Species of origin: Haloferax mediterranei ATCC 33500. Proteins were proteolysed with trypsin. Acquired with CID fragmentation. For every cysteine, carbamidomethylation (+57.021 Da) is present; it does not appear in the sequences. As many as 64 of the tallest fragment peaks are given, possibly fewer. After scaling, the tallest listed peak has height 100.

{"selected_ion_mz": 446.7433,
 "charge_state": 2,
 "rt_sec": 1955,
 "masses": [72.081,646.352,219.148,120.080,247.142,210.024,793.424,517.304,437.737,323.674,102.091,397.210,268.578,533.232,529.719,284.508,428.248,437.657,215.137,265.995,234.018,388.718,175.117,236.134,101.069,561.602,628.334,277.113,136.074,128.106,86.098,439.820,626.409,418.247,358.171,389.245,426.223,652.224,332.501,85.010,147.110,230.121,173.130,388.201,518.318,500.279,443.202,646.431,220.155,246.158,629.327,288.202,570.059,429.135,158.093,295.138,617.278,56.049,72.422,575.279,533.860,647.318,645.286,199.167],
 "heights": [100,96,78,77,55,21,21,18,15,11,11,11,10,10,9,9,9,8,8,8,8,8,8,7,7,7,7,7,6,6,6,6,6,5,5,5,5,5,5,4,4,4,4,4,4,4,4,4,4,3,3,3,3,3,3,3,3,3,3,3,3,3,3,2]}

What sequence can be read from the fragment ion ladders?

The precursor is at m/z 446.7433, its charge is 2+, and its neutral mass is 891.472 Da.

y series, read from the C-terminus, starting from water plus a proton (19.018):
y1 175.117: +156.099 = R
y2 288.202: +113.085 = L/I
y3 389.245: +101.043 = T
y4 517.304: +128.059 = Q
y5 646.352: +129.048 = E
y6 793.424: +147.072 = F
Delta mass, final y ion to intact peptide (MH+): 99.06 = V

The peptide VFEQTLR is the match, with a theoretical mass of 891.481 Da. Note that the steps do not separate L from I.

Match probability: 0.90
What each peak is:
- 72.08: imm V
- 86.10: imm L/I
- 101.07: imm Q
- 120.08: imm F
- 158.09: y1-NH3
- 175.12: y1
- 215.14: internal TL
- 219.15: a2
- 247.14: b2
- 277.11: internal FE
- 288.20: y2
- 323.67: y5^2
- 358.17: b3-H2O
- 388.20: y6-H2O^2
- 389.25: y3
- 397.21: y6^2
- 437.74: p-H2O^2
- 500.28: y4-NH3
- 517.30: y4
- 628.33: y5-H2O
- 629.33: y5-NH3
- 646.35: y5
- 793.42: y6